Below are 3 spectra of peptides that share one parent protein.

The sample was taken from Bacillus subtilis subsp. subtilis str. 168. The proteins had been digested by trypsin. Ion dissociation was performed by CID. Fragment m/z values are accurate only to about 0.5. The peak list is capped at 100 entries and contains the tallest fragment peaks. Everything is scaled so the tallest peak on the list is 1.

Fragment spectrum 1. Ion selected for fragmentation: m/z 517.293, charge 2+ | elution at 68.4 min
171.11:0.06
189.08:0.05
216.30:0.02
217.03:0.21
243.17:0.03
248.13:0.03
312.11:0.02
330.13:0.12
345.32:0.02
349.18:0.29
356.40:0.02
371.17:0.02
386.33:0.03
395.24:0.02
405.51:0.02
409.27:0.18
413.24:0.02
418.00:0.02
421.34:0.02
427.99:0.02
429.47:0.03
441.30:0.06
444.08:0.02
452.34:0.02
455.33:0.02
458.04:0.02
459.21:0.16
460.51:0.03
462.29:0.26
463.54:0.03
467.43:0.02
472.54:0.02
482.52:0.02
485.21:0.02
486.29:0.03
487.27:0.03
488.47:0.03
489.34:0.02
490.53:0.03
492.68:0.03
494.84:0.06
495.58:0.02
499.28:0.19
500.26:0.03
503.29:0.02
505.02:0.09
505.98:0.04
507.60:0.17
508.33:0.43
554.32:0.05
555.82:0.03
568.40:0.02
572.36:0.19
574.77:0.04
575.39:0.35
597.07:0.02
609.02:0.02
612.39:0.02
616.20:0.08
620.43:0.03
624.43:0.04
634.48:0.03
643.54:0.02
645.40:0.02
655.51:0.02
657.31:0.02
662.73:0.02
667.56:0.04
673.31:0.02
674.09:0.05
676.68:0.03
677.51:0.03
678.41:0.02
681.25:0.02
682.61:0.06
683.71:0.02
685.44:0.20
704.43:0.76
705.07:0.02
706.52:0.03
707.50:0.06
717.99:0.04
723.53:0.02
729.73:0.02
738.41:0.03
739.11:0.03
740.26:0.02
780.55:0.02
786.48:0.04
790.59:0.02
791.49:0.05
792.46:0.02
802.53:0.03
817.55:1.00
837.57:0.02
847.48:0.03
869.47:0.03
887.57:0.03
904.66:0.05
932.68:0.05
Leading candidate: TDIELITTK [very high]
Interpreted peaks:
189.08,a2
217.03,b2
248.13,y2
330.13,b3
349.18,y3
409.27,y7^2
441.30,b4-18
459.21,b4
462.29,y4
508.33,parent-18^2
554.32,b5-18
572.36,b5
575.39,y5
685.44,b6
704.43,y6
786.48,b7
817.55,y7
869.47,b8-18
887.57,b8

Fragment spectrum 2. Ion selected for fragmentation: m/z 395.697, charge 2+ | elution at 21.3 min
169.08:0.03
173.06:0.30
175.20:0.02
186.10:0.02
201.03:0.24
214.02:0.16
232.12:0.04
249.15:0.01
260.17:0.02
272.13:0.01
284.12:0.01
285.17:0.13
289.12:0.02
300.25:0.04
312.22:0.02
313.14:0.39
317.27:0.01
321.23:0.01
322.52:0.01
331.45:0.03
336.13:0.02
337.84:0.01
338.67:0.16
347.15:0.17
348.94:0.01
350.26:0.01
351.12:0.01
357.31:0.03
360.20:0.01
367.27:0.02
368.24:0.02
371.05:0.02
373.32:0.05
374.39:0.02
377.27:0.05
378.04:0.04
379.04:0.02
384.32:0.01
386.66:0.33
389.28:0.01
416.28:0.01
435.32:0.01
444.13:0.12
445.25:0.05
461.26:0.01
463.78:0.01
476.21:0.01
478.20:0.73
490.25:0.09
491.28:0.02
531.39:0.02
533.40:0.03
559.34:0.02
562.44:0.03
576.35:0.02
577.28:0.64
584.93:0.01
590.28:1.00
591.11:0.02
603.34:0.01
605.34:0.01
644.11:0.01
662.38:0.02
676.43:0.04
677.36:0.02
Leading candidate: GGVVMDGR [very high]
Interpreted peaks:
186.10,a3
214.02,b3
232.12,y2
285.17,a4
289.12,y5^2
313.14,b4
338.67,y6^2
347.15,y3
386.66,parent-18^2
444.13,b5
445.25,b5 iso1
478.20,y4
577.28,y5
676.43,y6
677.36,y6 iso1

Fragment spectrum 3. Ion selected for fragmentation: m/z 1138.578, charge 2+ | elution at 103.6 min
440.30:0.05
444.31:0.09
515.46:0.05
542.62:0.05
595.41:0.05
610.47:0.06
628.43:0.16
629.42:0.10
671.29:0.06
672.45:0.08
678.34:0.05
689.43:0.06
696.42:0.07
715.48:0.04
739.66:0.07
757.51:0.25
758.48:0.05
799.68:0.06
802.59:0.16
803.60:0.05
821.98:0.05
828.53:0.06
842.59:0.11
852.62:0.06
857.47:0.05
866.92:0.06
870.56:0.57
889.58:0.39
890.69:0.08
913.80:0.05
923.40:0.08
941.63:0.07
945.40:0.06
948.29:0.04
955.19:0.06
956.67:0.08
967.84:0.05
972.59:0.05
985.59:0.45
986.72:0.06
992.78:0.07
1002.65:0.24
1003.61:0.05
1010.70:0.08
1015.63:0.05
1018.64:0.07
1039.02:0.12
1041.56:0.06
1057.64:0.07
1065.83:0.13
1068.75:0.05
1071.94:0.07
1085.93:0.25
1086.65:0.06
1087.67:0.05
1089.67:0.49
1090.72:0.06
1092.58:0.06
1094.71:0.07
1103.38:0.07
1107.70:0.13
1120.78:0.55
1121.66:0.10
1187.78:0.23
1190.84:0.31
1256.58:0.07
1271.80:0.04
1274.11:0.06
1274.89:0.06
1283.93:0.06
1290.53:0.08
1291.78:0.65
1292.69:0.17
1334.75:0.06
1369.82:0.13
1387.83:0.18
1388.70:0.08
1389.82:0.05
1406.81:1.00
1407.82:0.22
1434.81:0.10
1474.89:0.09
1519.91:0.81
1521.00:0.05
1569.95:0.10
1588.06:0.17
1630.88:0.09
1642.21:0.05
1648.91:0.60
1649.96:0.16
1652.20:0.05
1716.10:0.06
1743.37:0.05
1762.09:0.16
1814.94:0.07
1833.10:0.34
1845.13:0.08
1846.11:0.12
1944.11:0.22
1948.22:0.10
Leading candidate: KAEDALEIDTTSLSIQEVADK [very high]
Interpreted peaks:
444.31,b4
515.46,b5
610.47,b6-18
628.43,b6
672.45,y6-17
689.43,y6
757.51,b7
758.48,b7 iso1
802.59,y7
803.60,y7 iso1
842.59,a8
852.62,b8-18
870.56,b8
889.58,y8
890.69,y8 iso1
985.59,b9
986.72,b9 iso1
1002.65,y9
1003.61,y9 iso1
1039.02,y19^2
1065.83,b20^2 or y20-18^2
1068.75,b10-18
1086.65,b10
1087.67,b10 iso1
1089.67,y10
1090.72,y10 iso1
1187.78,b11
1190.84,y11
1291.78,y12
1292.69,y12 iso1
1369.82,b13-18
1387.83,b13
1388.70,b13 iso1
1406.81,y13
1407.82,y13 iso1
1474.89,b14
1519.91,y14
1521.00,y14 iso1
1569.95,b15-18
1588.06,b15
1630.88,y15-18
1648.91,y15
1649.96,y15 iso1
1716.10,b16
1762.09,y16
1833.10,y17
1845.13,b17
1944.11,b18
1948.22,y18

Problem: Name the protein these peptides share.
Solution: Cytidylate kinase (cmk, P38493).

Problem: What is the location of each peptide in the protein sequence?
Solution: TDIELITTK (66-74), GGVVMDGR (123-130), KAEDALEIDTTSLSIQEVADK (194-214).

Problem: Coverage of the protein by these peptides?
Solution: 17% coverage, from 38 of 224 residues.